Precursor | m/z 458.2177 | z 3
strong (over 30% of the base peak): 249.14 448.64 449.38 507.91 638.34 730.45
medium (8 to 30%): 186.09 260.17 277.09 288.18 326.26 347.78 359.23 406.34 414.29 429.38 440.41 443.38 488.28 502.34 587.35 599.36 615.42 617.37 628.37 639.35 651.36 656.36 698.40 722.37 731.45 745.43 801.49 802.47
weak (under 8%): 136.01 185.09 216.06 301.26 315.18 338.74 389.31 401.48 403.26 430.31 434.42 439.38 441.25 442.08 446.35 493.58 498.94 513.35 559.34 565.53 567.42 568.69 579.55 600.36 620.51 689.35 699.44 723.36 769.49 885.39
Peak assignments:
| m/z | ion |
|---|---|
| 507.91 | b8++ |
| 359.23 | y3+ |
| 722.37 | b6+ |
| 488.28 | y4+ |
| 443.38 | b7++ |
| 651.36 | y5+ |
| 326.26 | y5++ |
| 136.01 | Imm-Y |
| 565.53 | y9++ |
| 723.36 | b6+ isotope |
| 559.34 | b5+ |
| 885.39 | b7+ |
Call: DKLDSYYEPSR
Estimated probability: 0.99
Mods: none | Formula: C60H89N15O22 | Calculated monoisotopic mass: 1371.6307 Da | Intensity explained: 18% | Cleavages seen: 5 of 10 | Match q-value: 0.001

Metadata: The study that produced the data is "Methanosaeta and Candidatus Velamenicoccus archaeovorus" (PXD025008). Sample details: run type: fraction series; organism: Methanosaeta and Candidatus Velamenicoccus archaeovorus (enrichment culture); material: cells; medium: methanogenic medium with limonene as carbon source; extract: 10 000 S pellet (10kS cells); fraction: gel slice 04. Protein cleavage by trypsin. The fragmentation method was CID, and the measurements were made on LTQ Orbitrap Velos. MS2 resolution: low (0.5 m/z tolerance).